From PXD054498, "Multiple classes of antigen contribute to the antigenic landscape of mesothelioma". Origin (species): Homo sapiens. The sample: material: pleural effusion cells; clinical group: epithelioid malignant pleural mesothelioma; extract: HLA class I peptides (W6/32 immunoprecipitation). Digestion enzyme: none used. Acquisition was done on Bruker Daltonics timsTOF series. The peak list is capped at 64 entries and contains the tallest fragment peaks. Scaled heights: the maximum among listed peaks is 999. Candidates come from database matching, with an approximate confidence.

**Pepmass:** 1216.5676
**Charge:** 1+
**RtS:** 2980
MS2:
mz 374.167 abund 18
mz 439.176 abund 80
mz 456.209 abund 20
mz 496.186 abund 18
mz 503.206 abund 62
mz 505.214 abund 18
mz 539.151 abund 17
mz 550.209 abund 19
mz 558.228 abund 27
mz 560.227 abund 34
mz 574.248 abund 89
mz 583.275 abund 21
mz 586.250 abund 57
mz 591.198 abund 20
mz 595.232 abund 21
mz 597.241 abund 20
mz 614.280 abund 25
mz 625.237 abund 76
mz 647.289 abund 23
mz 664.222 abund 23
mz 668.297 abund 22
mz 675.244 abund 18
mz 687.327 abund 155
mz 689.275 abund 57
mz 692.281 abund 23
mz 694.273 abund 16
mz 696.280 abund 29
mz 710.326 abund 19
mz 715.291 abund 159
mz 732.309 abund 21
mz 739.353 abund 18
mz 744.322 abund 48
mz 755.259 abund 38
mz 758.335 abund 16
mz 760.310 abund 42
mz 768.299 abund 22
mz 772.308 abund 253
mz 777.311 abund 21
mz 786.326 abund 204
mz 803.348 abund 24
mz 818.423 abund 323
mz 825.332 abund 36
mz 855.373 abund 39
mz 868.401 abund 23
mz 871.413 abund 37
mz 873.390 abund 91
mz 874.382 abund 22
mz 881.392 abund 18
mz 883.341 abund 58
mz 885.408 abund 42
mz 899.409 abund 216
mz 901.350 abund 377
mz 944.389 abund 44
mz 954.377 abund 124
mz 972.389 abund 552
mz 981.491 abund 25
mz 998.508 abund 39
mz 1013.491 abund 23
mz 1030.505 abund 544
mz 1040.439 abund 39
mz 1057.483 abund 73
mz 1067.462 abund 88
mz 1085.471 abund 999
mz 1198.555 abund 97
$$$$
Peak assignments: 818.42 = y7; 1030.51 = y9 +PD; 625.24 = b6; 772.31 = b7 +F; 901.35 = b8 +E; 972.39 = b9 +A; 1085.47 = b10 +I; 883.34 = b8-H2O; 954.38 = b9-H2O; 1067.46 = b10-H2O; 597.24 = a6; 744.32 = a7; 944.39 = a9; 1057.48 = a10; 1198.56 = parent-H2O; 374.17 = PEF internal; 439.18 = EPDP internal; 503.21 = PEFE internal; 574.25 = PEFEA internal; 586.25 = PDPEF internal; 687.33 = PEFEAI internal; 715.29 = PDPEFE internal
Peptide call: GEPDPEFEAIL
How sure: confident, 99%
Modified residues: none; Calculated monoisotopic mass: 1215.5659 Da; Precursor error: -4.6 ppm; Share of listed intensity explained: 74%; Bond coverage: 7 of 10; Species: Homo sapiens; Neutral mass: 1215.560 Da; Residues the ladder does not order: G1-E2, P3-D4, P5-E6